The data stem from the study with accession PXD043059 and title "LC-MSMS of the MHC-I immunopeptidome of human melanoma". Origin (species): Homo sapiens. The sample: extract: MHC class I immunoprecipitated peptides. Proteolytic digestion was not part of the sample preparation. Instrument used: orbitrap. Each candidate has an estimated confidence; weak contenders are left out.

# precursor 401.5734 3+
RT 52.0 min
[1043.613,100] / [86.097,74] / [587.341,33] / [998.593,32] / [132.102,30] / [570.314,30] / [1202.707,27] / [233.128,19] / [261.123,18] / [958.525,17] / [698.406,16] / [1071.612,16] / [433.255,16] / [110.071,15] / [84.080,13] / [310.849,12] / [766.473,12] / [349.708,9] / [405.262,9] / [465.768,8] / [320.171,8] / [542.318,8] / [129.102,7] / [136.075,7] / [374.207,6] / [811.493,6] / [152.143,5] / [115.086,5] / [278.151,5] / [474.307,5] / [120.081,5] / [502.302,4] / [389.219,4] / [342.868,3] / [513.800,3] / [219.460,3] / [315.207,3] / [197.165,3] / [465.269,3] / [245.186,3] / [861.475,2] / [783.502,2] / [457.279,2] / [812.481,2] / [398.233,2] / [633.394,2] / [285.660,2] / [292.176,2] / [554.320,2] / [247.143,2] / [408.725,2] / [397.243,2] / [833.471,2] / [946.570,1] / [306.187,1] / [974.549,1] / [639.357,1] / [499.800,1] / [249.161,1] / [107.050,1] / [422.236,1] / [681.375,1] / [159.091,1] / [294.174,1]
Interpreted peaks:
m/z 132.102: y1 +I
m/z 245.186: y2 +L
m/z 633.394: y5 +KPY
m/z 320.171: b2 +RY
m/z 433.255: b3 +L
m/z 570.314: b4 +H
m/z 285.660: b4^2
m/z 698.406: b5 +K
m/z 349.708: b5^2
m/z 398.233: b6^2 +P
m/z 958.525: b7 +Y
m/z 1071.612: b8 +L
m/z 681.375: b5-17
m/z 292.176: a2
m/z 405.262: a3
m/z 542.318: a4
m/z 1043.613: a8
m/z 1202.707: precursor
m/z 233.128: internal PY-28
m/z 261.123: internal PY
m/z 374.207: internal PYL
m/z 389.219: internal KPY
m/z 502.302: internal KPYL
m/z 84.080: imm(K-17)
m/z 86.097: imm(L/I)
m/z 110.071: imm(H)
m/z 136.075: imm(Y)
Suggested sequence: RYLHKPYLI, 99%
Theoretical neutral mass: 1201.6972 Da
Precursor error: +1.0 ppm
Matched intensity: 71%
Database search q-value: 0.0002
Taxon: Homo sapiens